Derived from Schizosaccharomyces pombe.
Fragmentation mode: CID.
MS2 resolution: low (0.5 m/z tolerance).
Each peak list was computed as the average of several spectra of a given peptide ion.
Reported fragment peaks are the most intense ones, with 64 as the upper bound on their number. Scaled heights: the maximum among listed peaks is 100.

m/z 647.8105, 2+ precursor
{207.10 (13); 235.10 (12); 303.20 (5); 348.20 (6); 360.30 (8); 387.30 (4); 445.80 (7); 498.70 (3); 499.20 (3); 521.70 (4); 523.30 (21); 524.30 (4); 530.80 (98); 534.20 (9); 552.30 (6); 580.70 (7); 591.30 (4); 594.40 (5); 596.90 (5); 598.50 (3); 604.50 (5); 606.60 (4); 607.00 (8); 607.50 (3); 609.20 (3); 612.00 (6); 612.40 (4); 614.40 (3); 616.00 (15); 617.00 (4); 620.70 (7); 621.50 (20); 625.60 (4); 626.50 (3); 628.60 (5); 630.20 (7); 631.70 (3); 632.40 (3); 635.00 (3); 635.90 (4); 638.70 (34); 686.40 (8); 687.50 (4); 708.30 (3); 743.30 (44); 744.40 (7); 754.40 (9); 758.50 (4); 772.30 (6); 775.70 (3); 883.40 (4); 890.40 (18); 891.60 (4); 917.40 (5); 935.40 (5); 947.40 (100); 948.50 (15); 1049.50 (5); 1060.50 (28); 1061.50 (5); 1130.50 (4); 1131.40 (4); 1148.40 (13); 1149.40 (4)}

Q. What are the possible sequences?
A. SFIGM(ox)GYYNVK
Confidence: 99%

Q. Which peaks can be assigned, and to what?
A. 360.30 -> y(3), 523.30 -> y(4), 686.40 -> y(5), 743.30 -> y(6), 890.40 -> y(7), 445.80 -> y(7)^2, 947.40 -> y(8), 1060.50 -> y(9), 530.80 -> y(9)^2, 235.10 -> b(2), 348.20 -> b(3), 552.30 -> b(5), 609.20 -> b(6), 772.30 -> b(7), 935.40 -> b(8), 1049.50 -> b(9), 1148.40 -> b(10), 387.30 -> b(4)-18, 534.20 -> b(5)-18, 591.30 -> b(6)-18, 754.40 -> b(7)-18, 917.40 -> b(8)-18, 1130.50 -> b(10)-18, 1131.40 -> b(10)-17, 207.10 -> a(2), 638.70 -> prec-18^2, 687.50 -> y(5)+i, 891.60 -> y(7)+i, 948.50 -> y(8)+i, 1061.50 -> y(9)+i, 1149.40 -> b(10)+i